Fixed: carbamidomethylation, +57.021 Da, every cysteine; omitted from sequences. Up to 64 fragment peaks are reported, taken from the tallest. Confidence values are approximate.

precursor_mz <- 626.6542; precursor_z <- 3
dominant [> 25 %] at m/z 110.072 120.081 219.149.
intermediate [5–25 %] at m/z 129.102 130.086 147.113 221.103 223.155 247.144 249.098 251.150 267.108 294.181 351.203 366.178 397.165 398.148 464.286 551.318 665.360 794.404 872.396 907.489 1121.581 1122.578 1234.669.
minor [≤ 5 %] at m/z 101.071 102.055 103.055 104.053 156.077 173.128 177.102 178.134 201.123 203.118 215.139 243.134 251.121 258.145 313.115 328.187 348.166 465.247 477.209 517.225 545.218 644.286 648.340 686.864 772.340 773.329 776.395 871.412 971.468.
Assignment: VFMQ[+0.9840]HIDVLENSLGFK (0.85)
Intensity explained: 86%
Measured neutral mass: 1876.941 Da
Residues whose order the peaks leave open: V1-F2, M3-H5
Peak labels: 102.055: imm E, 104.053: imm M, 110.072: imm H, 120.081: imm F, 129.102: y1-H2O, 130.086: y1-NH3, 147.113: y1, 173.128: int(SL-CO), 201.123: int(SL), 215.139: int(LE-CO), 219.149: a2, 223.155: int(HI-CO), 243.134: int(LE), 247.144: b2, 251.150: int(HI), 258.145: int(SLG), 267.108: int(Q[+0.9840]H), 294.181: y2, 328.187: int(IDV), 351.203: y3, 366.178: int(HID), 398.148: int(MQ[+0.9840]H), 464.286: y4, 465.247: int(HIDV), 545.218: int(FMQ[+0.9840]H), 551.318: y5, 644.286: b5, 648.340: y6-NH3, 665.360: y6, 776.395: y7-H2O, 794.404: y7, 872.396: b7, 907.489: y8, 971.468: b8, 1121.581: y10, 1122.578: y10 isotope, 1234.669: y11

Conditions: Taxon: Rattus norvegicus. The study defines the protein composition of scent marks deposited by female rats and compares it with voided urine and clitoral gland extracts to identify the tissue origin of scent proteins. Samples come from Brown Norway and Wistar Han laboratory females and from wild-caught females, and were analysed by label-free quantitative proteomics. enzyme=trypsin.